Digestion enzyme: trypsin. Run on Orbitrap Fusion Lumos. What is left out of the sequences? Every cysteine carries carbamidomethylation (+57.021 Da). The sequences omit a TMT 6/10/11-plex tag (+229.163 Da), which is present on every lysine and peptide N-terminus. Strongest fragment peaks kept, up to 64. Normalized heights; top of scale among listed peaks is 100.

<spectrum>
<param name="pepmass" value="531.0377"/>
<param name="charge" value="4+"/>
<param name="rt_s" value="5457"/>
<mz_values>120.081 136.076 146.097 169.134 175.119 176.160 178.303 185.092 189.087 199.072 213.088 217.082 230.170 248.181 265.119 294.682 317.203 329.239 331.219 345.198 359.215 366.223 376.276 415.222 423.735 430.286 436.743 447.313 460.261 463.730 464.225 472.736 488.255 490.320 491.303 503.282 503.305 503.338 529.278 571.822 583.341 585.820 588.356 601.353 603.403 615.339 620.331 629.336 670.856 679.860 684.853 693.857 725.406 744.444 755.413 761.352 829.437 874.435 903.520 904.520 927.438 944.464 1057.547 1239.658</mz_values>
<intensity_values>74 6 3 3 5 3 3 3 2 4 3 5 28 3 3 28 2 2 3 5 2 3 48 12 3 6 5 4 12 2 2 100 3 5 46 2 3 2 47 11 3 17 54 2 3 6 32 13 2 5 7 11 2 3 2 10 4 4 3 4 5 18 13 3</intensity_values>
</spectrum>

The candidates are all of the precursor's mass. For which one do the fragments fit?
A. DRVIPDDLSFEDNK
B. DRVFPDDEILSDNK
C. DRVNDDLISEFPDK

Answer: C
b and y ions that find a matching peak: 3 for A, 3 for B and 14 for C.

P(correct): 99%
Identified fragments:
- imm F, 120.081
- int(PD-CO), 185.092
- int(SE-CO), 189.087
- int(SE-H2O), 199.072
- int(PD), 213.088
- int(SE), 217.082
- whole tag, 230.170
- y3++, 294.682
- a1+, 317.203
- b1+, 345.198
- y4-H2O++, 359.215
- y1+, 376.276
- b5++, 415.222
- y5-H2O++, 423.735
- b6-H2O++, 463.730
- b6-NH3++, 464.225
- b6++, 472.736
- y2+, 491.303
- b7++, 529.278
- b3-NH3+, 583.341
- b8++, 585.820
- y3+, 588.356
- b9-H2O++, 620.331
- b9++, 629.336
- b10-H2O++, 684.853
- b10++, 693.857
- b5+, 829.437
- b6-NH3+, 927.438
- b6+, 944.464
- b7+, 1057.547
- b9-H2O+, 1239.658